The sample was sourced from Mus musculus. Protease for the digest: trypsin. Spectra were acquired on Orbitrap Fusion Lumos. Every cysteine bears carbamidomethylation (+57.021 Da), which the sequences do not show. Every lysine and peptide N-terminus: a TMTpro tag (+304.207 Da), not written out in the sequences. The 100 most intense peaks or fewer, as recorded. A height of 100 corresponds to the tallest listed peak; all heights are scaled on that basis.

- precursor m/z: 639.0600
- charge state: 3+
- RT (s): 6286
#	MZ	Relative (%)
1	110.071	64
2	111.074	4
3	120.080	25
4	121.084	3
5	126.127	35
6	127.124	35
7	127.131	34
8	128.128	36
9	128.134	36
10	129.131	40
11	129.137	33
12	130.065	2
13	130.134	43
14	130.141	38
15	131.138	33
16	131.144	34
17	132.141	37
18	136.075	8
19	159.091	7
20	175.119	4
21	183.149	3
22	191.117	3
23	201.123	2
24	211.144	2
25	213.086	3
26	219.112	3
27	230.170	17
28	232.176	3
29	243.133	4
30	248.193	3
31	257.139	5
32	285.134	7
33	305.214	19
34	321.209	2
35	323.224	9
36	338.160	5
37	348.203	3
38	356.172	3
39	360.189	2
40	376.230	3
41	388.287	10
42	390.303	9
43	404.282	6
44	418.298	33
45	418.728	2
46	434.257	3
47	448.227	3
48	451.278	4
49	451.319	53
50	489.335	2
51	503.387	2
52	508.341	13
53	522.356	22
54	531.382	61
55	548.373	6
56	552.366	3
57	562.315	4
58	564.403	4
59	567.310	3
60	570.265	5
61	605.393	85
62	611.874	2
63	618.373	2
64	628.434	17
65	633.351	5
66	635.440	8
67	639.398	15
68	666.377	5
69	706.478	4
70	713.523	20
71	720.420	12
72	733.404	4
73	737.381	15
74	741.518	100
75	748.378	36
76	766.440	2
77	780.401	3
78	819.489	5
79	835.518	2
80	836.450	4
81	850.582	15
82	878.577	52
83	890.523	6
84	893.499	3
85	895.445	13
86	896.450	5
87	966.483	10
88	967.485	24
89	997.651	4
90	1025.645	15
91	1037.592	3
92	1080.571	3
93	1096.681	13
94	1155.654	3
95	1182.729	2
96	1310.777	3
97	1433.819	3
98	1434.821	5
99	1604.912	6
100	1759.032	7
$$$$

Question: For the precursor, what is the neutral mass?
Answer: Evaluating 3 × (m/z − 1.00728) gives 1914.158 Da.

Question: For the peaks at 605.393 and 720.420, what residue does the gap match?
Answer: The distance between the peaks is 115.027, which fits the residue mass of aspartate (D), 115.027.

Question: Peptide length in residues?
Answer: Its length is 12 residues.

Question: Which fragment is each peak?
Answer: y1+ 451.319, y2+ 508.341, y3+ 605.393, y4+ 720.420, y5+ 819.489, y6+ 890.523, y7+ 1037.592, b1+ 418.298, b2+ 531.382, b3+ 628.434, b4+ 741.518, b5+ 878.577, b6+ 1025.645, b7+ 1096.681, b9+ 1310.777, a1+ 390.303, a2+ 503.387, a4+ 713.523, a5+ 850.582, a6+ 997.651, LP-CO internal 183.149, FA-CO internal 191.117, LP internal 211.144, DP internal 213.086, FA internal 219.112, HF-CO internal 257.139, HF internal 285.134, PLH internal 348.203, HFA internal 356.172, Imm-H 110.071, Imm-F 120.080, whole tag 305.214, reporter 126.127, reporter 127.124, reporter 127.131, reporter 128.128, reporter 128.134, reporter 129.131, reporter 129.137, reporter 130.134, reporter 130.141, reporter 131.138, reporter 131.144, reporter 132.141, Imm-H iso1 111.074, Imm-F iso1 121.084

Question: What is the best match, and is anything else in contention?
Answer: LLPLHFAVDPGK
How sure: 99%
Another precursor seems to contribute: EQADFAIEALAK/3 at m/z 638.70, with y2+ 522.356, b2+ 562.315, b3+ 633.351, y3+ 635.440, y4+ 706.478, b4+ 748.378, y5+ 835.518, b5+ 895.445, b6+ 966.483